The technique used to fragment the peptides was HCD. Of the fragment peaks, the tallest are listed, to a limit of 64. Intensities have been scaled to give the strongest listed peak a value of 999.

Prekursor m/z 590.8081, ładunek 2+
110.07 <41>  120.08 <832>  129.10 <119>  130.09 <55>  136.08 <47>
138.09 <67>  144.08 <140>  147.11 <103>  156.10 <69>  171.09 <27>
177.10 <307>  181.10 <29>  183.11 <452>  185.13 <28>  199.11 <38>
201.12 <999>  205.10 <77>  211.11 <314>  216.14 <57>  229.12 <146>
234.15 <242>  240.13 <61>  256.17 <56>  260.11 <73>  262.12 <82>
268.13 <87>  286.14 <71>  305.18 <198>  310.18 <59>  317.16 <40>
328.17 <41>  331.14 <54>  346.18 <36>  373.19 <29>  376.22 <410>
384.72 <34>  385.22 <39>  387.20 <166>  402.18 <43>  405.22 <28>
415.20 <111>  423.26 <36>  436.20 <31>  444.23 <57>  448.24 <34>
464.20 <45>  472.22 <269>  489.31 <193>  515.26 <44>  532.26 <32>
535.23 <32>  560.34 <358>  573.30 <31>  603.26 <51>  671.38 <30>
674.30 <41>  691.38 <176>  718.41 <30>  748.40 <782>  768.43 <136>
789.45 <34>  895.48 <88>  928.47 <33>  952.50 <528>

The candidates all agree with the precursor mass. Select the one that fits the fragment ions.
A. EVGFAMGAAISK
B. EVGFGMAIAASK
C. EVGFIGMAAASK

It's B: EVGFGMAIAASK. The counts of b and y ions that match are 9 for A, 13 for B and 10 for C.

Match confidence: confident, 99%
Annotation: 201.12 -> a2, 120.08 -> imm(F), 748.40 -> y8, 952.50 -> y10, 376.22 -> y4, 560.34 -> y6, 211.11 -> b2-H2O, 177.10 -> internal GF-CO, 472.22 -> b5-H2O, 234.15 -> y2, 305.18 -> y3, 489.31 -> y5, 691.38 -> y7, 229.12 -> b2, 129.10 -> y1-H2O, 415.20 -> b4-H2O, 147.11 -> y1, 895.48 -> y9, 268.13 -> b3-H2O, 262.12 -> internal GFG, 205.10 -> internal GF, 260.11 -> internal GMA, 286.14 -> b3, 216.14 -> y2-H2O, 256.17 -> internal AIA, 130.09 -> y1-NH3, 674.30 -> b7-H2O, 448.24 -> y9 2+, 373.19 -> internal GMAI, 185.13 -> internal AI